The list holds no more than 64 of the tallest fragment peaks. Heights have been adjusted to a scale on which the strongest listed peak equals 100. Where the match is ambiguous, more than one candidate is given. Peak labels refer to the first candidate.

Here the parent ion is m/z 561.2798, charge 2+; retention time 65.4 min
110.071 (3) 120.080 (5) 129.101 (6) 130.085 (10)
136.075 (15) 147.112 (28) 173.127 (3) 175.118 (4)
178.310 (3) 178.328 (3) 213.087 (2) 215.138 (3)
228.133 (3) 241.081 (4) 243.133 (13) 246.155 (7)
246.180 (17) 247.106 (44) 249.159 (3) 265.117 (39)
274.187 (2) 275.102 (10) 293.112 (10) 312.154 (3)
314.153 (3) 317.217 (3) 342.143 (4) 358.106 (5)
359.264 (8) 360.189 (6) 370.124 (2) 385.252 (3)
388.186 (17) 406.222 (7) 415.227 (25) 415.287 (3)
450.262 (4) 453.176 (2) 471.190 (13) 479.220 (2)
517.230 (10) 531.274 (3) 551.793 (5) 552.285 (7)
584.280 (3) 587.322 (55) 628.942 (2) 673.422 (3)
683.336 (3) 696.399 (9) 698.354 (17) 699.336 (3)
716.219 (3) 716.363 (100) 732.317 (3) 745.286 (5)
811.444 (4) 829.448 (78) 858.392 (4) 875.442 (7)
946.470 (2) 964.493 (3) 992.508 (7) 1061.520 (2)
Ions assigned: 147.11: y1 +K, 246.18: y2 +V, 359.26: y3 +L, 587.32: y4 +C(+125.05), 716.36: y5 +E, 829.45: y6 +L, 415.23: y6++, 992.51: y7 +Y, 293.11: b2 +EY, 129.10: y1-H2O, 130.09: y1-NH3, 698.35: y5-H2O, 699.34: y5-NH3, 406.22: y6-H2O++, 275.10: b2-H2O, 388.19: b3-H2O, 517.23: b4-H2O, 745.29: b5-H2O, 265.12: a2, 215.14: internal-LE-CO, 243.13: internal-LE, 358.11: internal-EC(+125.05), 453.18: internal-LEC(+125.05)-H2O, 471.19: internal-LEC(+125.05), 136.08: immonium Y
Shortlist: {"EYLEC(+125.05)LVK": "high"}
Modified residues: N-ethylmaleimide on C5
Molecular formula: C51H80N10O16S
Calculated monoisotopic mass: 1120.5474 Da
Precursor error: -2.1 ppm
Bond coverage: 7 of 7
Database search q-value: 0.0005
Observed mass: 1120.545 Da

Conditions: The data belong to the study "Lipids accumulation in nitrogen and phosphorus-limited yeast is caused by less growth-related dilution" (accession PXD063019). The study's record names Yarrowia lipolytica and Rhodotorula toruloides. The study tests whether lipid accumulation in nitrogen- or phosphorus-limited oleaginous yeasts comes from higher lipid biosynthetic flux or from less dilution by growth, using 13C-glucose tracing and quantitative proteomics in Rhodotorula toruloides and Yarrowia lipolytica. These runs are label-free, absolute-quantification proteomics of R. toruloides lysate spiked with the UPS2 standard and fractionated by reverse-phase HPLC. Cleaved with trypsin. Precursors were fragmented using HCD.